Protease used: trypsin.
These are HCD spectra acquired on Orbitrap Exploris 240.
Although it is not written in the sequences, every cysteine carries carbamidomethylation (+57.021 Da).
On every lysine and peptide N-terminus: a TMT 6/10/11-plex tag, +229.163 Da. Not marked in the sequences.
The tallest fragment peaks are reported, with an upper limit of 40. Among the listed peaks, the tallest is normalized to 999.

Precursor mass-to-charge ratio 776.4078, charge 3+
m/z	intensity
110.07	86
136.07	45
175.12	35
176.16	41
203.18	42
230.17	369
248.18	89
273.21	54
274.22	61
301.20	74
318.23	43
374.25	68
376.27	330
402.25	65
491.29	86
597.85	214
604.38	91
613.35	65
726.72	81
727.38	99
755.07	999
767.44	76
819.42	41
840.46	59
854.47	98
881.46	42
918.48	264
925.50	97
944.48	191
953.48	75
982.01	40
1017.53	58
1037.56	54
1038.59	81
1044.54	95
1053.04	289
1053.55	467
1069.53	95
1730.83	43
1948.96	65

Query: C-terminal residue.
K = lysine.

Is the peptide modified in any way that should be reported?
The answer is yes: oxidation on M3.

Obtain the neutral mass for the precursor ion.
Multiplying (m/z − 1.00728) by 3 gives a neutral mass of 2326.202 Da.

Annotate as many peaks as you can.
136.07 -> imm Y, 230.17 -> cleaved tag, 273.21 -> a1+, 301.20 -> b1+, 374.25 -> a2+, 376.27 -> y1+, 402.25 -> b2+, 491.29 -> y2+, 597.85 -> y8++, 604.38 -> y3+, 727.38 -> b5-CH4SO+, 755.07 -> p-CH4SO+++, 767.44 -> y4+, 840.46 -> b6-CH4SO+, 854.47 -> y5+, 881.46 -> y13-NH3++, 925.50 -> y6+, 1038.59 -> y7+, 1069.53 -> b8-CH4SO+

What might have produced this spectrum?
ATM[Oxidation]QNLNDRLASYLDK (secure, 99%)

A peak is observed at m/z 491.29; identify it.
At m/z 491.29 the ion is y2+, which denotes the last 2 residues (DK), charge 1+.

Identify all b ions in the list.
b1 and b2.

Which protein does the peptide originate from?
Keratin, type I cytoskeletal 17 (Krt17, Q9QWL7), residues 86 to 101; it is shared, with other genes numbering 1.

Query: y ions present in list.
y1, y2, y3, y4, y5, y6, y7 and y8.